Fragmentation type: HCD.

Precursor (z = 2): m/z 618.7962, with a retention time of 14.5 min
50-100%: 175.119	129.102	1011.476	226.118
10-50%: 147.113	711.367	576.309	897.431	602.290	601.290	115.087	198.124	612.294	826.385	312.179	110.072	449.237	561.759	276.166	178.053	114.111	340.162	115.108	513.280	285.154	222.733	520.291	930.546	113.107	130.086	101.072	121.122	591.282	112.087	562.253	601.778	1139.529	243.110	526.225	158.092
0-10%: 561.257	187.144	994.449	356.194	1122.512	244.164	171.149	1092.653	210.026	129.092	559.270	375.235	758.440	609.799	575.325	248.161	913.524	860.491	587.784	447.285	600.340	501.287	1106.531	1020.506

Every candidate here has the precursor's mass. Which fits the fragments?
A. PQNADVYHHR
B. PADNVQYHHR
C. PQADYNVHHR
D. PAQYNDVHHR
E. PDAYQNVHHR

A fits best. Totals of matched b and y ions: 12 for A, 5 for B, 6 for C, 4 for D and 4 for E.

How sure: very high, 99%
Peak assignments:
y1: 175.119
y2: 312.179
y3: 449.237
y4: 612.294
y5: 711.367
y6: 826.385
y7: 897.431
y8: 1011.476
y9: 1139.529
b2: 226.118
b3: 340.162
b5: 526.225
y1-NH3: 158.092
y8-NH3: 994.449
y9-NH3: 1122.512
y9-NH3^2: 561.759
a2: 198.124
precursor-H2O^2: 609.799
int. QN: 243.110
imm. Q: 101.072
imm. H: 110.072
imm. R-NH3: 112.087